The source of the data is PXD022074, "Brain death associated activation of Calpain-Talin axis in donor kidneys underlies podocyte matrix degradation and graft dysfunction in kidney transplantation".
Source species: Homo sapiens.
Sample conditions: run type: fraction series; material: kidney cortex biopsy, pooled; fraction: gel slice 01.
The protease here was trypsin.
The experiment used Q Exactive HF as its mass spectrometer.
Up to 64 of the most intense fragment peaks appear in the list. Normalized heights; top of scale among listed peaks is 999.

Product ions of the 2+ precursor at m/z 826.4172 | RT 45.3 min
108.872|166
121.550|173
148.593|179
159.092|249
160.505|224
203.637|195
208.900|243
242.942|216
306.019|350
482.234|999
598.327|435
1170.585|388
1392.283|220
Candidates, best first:
* VNRIDMVNLDGSYR (prob. 0.60)
* none of these (prob. 0.40)
Observed mass: 1650.820 Da
Interpreted peaks: y(4) = 482.234; b(5) = 598.327; b(10) = 1170.585